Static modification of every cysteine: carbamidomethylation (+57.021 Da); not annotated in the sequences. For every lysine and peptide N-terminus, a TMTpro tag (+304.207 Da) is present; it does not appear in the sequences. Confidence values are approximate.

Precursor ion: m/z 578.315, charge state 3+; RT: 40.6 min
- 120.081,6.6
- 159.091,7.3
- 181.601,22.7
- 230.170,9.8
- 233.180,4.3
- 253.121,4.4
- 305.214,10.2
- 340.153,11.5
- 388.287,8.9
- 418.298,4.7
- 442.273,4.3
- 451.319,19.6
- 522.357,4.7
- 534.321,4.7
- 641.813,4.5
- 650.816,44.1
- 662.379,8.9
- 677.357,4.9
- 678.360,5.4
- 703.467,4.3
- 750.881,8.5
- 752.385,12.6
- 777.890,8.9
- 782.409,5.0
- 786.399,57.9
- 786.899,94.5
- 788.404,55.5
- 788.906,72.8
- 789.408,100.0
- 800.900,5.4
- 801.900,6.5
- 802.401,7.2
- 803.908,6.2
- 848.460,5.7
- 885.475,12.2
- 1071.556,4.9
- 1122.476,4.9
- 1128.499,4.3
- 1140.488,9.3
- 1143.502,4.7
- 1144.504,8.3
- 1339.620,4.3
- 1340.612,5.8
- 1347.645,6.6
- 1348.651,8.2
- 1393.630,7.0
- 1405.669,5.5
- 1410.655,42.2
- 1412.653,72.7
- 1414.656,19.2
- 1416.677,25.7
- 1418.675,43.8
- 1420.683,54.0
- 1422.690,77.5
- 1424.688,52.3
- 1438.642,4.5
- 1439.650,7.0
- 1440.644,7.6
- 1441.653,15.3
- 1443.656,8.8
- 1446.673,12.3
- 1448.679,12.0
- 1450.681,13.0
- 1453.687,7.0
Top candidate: SAAQWPWEK and a sodium ion in place of a proton (+21.982 Da), position not fixed by the fragments (unlikely)
Explained peaks:
451.32: y1+
885.48: y4+
305.21: whole tag
662.38: b4+
159.09: imm. W
848.46: b5+
1071.56: y5+
534.32: b3+

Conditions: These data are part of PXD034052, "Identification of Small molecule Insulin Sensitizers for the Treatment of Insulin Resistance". The material is from Mus musculus. The proteins underwent trypsin digestion. Run on Orbitrap Eclipse, fragmented with HCD.